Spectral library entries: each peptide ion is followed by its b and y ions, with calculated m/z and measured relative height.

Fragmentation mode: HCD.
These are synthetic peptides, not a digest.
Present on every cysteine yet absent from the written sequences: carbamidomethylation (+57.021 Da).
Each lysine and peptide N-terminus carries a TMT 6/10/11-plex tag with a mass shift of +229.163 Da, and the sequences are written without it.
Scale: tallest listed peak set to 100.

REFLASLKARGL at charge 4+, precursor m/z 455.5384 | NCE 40
132.102	11	y1
189.123	12	y2
193.639	23	b1++
258.161	29	b2++
331.695	16	b3++
345.224	4	y3
387.263	14	y5++
388.237	17	b4++
416.262	19	y4
423.755	20	b5++
443.805	11	y6++
467.271	43	b6++
468.631	52	b8+++
487.321	45	y7++
492.310	20	b9+++
515.314	5	b2
522.840	100	y8++
579.382	18	y9++
652.916	12	y10++
662.382	5	b3
702.442	4	b8++
717.438	7	y11++
933.536	4	b6

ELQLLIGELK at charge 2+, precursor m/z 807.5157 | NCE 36
359.213	67	b1
376.276	53	y1
472.297	48	b2
489.360	43	y2
600.355	93	b3
618.402	15	y3
628.413	7	y9++
675.424	100	y4
713.440	85	b4
788.508	66	y5
826.524	92	b5
901.592	50	y6
939.608	47	b6
996.629	12	b7
1014.676	33	y7
1125.672	30	b8
1142.735	21	y8
1238.756	11	b9
1255.819	19	y9

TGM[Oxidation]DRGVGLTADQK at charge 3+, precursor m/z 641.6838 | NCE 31
504.334	100	y2
619.361	20	y3
637.375	60	y10++
690.398	20	y4
710.359	100	b12++
791.446	20	y5

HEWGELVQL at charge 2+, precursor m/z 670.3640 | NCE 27
132.102	1	y1
260.160	37	y2
359.229	7	y3
367.229	3	b1
370.190	2	b4++
434.711	45	b5++
491.253	100	b6++
496.272	5	b2
540.787	24	b7++
604.817	18	b8++
682.351	3	b3
739.372	1	b4
868.415	11	b5
981.499	17	b6
1080.568	26	b7

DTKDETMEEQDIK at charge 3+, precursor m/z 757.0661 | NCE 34
345.197	20	b1
376.276	63	y1
402.255	6	b3++
459.768	97	b4++
489.360	90	y2
524.290	47	b5++
574.814	39	b6++
604.387	31	y3
640.334	32	b7++
704.855	69	b8++
732.445	29	y4
769.376	48	b9++
833.406	22	b10++
861.488	29	y5
890.919	100	b11++
918.530	9	b4
947.461	11	b12++
963.001	20	y12++
990.531	16	y6
1121.571	7	y7
1222.619	5	y8
1351.661	5	y9

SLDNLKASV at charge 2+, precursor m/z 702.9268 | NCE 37
205.118	1	y2
317.202	47	b1
430.286	20	b2
545.313	100	b3
565.353	78	b6++
600.871	48	b7++
633.413	32	y4
644.387	39	b8++
659.356	34	b4
746.497	11	y5
772.440	26	b5
860.540	41	y6
975.567	19	y7
1088.651	10	y8

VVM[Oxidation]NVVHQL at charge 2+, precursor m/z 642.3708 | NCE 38
132.102	7	y1
260.160	32	y2
329.239	51	b1
397.219	100	y3
428.307	49	b2
496.288	8	y4
512.794	24	b7++
575.342	27	b3
576.823	8	b8++
689.385	62	b4
709.399	2	y6
788.454	69	b5
887.522	62	b6
1024.581	4	b7

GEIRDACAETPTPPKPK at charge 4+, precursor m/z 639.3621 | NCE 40
287.192	2	b1
342.236	6	y5+++
343.213	4	b4++
376.276	17	y1
400.727	16	b5++
415.797	4	y3++
416.234	19	b2
464.323	21	y4++
473.328	81	y2
512.850	100	y5++
516.261	9	b7++
529.318	6	b3
551.779	12	b8++
563.373	7	y6++
611.900	13	y7++
616.301	40	b9++
662.424	5	y8++
666.824	36	b10++
694.707	10	b15+++
713.738	4	y15+++
715.351	8	b11++
765.875	24	b12++
800.446	35	b5
814.401	2	b13++
830.586	6	y3
862.927	2	b14++
927.639	18	y4
1024.692	20	y5
1102.551	2	b8
1125.740	2	y6
1222.792	2	y7
1231.594	9	b9
1332.641	7	b10
1530.742	5	b12

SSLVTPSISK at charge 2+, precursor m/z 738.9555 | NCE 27
317.202	12	b1
376.276	12	y1
463.308	25	y2
517.318	38	b3
616.387	62	b4
717.434	75	b5
760.477	100	y5
861.524	50	y6
960.593	25	y7

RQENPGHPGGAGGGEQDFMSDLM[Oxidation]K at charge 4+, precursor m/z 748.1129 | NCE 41
262.159	4	y2++
318.701	8	y3++
322.190	6	b3++
376.276	100	y1
379.211	10	b4++
386.271	15	b1
401.546	5	b9+++
420.553	15	b10+++
427.738	8	b5++
456.248	33	b6++
463.239	9	b12+++
482.246	12	b13+++
501.253	17	b14+++
514.330	4	b2
523.311	46	y2
524.778	93	b7++
544.268	10	b15+++
573.304	7	b8++
586.954	4	b16+++
601.815	13	b9++
625.296	14	b17+++
630.326	23	b10++
636.395	16	y3
643.372	14	b3
665.844	19	b11++
694.355	14	b12++
722.866	13	b13++
751.377	27	b14++
757.415	36	b4
815.898	33	b15++
838.454	29	y5
854.468	5	b5
879.927	11	b16++
911.490	40	b6
937.441	59	b17++
969.495	6	y6
1048.549	62	b7

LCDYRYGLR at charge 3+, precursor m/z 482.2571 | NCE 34
175.119	6	y1
343.254	2	b1
345.224	2	y3
414.230	100	y6++
469.242	1	b5++
503.285	2	b2
508.288	6	y4
579.284	2	b7++
618.312	27	b3
635.826	2	b8++

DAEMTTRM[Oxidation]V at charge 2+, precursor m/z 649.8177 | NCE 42
118.086	3	y1
265.122	7	y2
345.197	53	b1
416.234	23	b2
517.761	38	b7++
545.277	100	b3
591.278	8	b8++
676.317	62	b4
777.365	36	b5
878.413	18	b6
954.438	2	y8

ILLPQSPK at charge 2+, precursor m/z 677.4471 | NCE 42
343.254	92	b1
376.276	25	y1
393.240	2	y5++
456.338	100	b2
473.328	77	y2
560.361	30	y3
569.422	41	b3
688.419	6	y4
785.472	47	y5
794.534	3	b5
881.566	3	b6
898.556	5	y6
1011.640	2	y7

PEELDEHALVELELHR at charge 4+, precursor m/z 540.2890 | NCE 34
156.593	7	y2++
175.119	21	y1
213.135	16	y3++
277.656	6	y4++
312.178	36	y2
334.198	16	y5++
398.719	3	y6++
406.231	5	y10+++
425.262	61	y3
448.253	3	y7++
449.246	6	y11+++
456.266	8	b2
504.795	3	y8++
525.283	1	y13+++
540.264	56	b7++
554.305	61	y4
575.783	100	b8++
585.308	18	b3
608.844	6	y10++
632.325	85	b9++
667.389	23	y5
673.365	3	y11++
681.859	46	b10++
698.392	4	b4
730.878	4	y12++
746.380	63	b11++
796.431	10	y6
802.922	8	b12++
813.419	25	b5
867.443	5	b13++
895.500	3	y7
942.462	13	b6
1008.584	2	y8